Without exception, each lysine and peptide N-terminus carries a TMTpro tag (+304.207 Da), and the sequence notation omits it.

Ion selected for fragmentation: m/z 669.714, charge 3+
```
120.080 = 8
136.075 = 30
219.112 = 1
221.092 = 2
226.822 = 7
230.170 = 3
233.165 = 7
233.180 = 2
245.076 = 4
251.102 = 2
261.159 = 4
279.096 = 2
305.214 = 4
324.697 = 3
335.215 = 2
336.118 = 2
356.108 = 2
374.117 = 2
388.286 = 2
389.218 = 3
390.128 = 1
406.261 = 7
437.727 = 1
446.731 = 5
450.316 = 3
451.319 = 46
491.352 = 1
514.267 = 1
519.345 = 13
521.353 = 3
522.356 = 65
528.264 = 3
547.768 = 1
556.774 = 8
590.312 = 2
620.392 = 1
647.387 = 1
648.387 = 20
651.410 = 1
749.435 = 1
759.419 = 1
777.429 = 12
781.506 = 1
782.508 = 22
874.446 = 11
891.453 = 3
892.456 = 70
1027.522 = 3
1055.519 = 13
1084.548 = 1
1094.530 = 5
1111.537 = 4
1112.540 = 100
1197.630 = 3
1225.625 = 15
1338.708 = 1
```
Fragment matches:
120.080 → immonium F
136.075 → immonium Y
219.112 → internal-FA
221.092 → internal-YG
233.165 → internal-LF-CO
245.076 → internal-ED
251.102 → internal-DY-CO
261.159 → internal-LF
279.096 → internal-DY
305.214 → intact tag
335.215 → y3 2+
336.118 → internal-DYG
356.108 → internal-EED-H2O
374.117 → internal-EED
406.261 → b1
451.319 → y1
491.352 → a2
519.345 → b2
522.356 → y2
620.392 → a3
648.387 → b3
651.410 → y3-H2O
749.435 → a4
759.419 → b4-H2O
777.429 → b4
782.508 → y4
874.446 → b5-H2O
892.456 → b5
1027.522 → a6
1055.519 → b6
1084.548 → a7
1094.530 → b7-H2O
1112.540 → b7
1197.630 → a8
1225.625 → b8
1338.708 → b9
Suggested sequence: TLEEDYGILFAK, 99%
Modified residues: only the fixed ones
Calculated mass: 2006.1221 Da
Share of listed intensity explained: 89%
Bonds covered: 11 of 11
Source protein: Uncharacterized protein (Bd0221, Q6MR77)
Residues: 307-318
Species: Bdellovibrio bacteriovorus
Order not shown by the fragments: none

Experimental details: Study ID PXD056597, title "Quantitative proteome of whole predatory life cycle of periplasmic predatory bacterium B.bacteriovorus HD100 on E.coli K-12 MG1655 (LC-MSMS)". The biological material was derived from Bdellovibrio bacteriovorus HD100. Sample details: strain: HD100 and K-12 MG1655; material: cell pellet; genotype: wild type; medium: Ca/HEPES buffer. Proteins were subjected to digestion with trypsin. Tandem mass spectra were obtained on Orbitrap Fusion Lumos.